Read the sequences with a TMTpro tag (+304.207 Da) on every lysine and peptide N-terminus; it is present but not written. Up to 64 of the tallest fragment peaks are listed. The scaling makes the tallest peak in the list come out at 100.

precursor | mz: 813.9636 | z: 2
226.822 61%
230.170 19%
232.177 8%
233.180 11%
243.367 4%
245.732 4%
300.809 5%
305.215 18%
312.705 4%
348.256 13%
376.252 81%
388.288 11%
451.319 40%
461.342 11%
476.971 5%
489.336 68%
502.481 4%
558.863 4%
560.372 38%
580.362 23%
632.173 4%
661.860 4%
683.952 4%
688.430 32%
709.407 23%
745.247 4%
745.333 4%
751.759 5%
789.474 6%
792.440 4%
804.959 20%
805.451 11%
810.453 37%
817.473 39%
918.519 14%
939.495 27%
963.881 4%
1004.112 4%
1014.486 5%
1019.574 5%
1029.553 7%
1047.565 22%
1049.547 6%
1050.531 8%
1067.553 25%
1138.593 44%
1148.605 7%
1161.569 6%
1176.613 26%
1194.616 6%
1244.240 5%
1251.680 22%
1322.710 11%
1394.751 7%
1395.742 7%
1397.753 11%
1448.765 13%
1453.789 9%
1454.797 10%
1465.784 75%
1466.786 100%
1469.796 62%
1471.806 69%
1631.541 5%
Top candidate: AIAQETEEK
Estimated confidence: 99%
Lower-ranked matches: none
PTMs: only the fixed ones
Molecular formula: C58[13C]14H121N13[15N]4O24
Precursor mass error: +0.3 ppm
Share of listed intensity explained: 54%
From protein: Methyl-accepting transducer domain-containing protein (B9G79_17005, A0A1Z3NCH8)
Observed mass: 1625.913 Da
Order not fixed by the main ion series: none
Peak identities:
226.822 61% = none
230.170 19% = none
232.177 8% = none
233.180 11% = none
243.367 4% = none
245.732 4% = none
300.809 5% = none
305.215 18% = whole tag
312.705 4% = none
348.256 13% = a1
376.252 81% = b1
388.288 11% = none
451.319 40% = y1
461.342 11% = a2
476.971 5% = none
489.336 68% = b2
502.481 4% = none
558.863 4% = none
560.372 38% = b3
580.362 23% = y2
632.173 4% = none
661.860 4% = none
683.952 4% = none
688.430 32% = b4
709.407 23% = y3
745.247 4% = none
745.333 4% = none
751.759 5% = none
789.474 6% = a5
792.440 4% = y4-H2O
804.959 20% = prec-H2O 2+
805.451 11% = prec-NH3 2+
810.453 37% = y4
817.473 39% = b5
918.519 14% = b6
939.495 27% = y5
963.881 4% = none
1004.112 4% = none
1014.486 5% = none
1019.574 5% = a7
1029.553 7% = b7-H2O
1047.565 22% = b7
1049.547 6% = y6-H2O
1050.531 8% = y6-NH3
1067.553 25% = y6
1138.593 44% = y7
1148.605 7% = a8
1161.569 6% = none
1176.613 26% = b8
1194.616 6% = none
1244.240 5% = none
1251.680 22% = y8
1322.710 11% = none
1394.751 7% = none
1395.742 7% = none
1397.753 11% = none
1448.765 13% = none
1453.789 9% = none
1454.797 10% = none
1465.784 75% = none
1466.786 100% = none
1469.796 62% = none
1471.806 69% = none
1631.541 5% = none

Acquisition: Taxon: Bdellovibrio bacteriovorus HD100. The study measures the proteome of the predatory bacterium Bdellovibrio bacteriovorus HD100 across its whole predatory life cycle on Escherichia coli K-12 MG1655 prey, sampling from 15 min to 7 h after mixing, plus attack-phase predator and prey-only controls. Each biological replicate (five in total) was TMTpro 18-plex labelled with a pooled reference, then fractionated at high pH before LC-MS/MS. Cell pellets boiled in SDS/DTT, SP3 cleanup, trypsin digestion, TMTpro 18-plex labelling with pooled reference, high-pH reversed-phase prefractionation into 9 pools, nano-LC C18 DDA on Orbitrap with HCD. Experimental condition: strain: HD100 and K-12 MG1655; material: cell pellet; genotype: wild type; medium: Ca/HEPES buffer. Enzymatic digestion was performed using trypsin. Measurements were performed with Orbitrap Fusion Lumos as the instrument.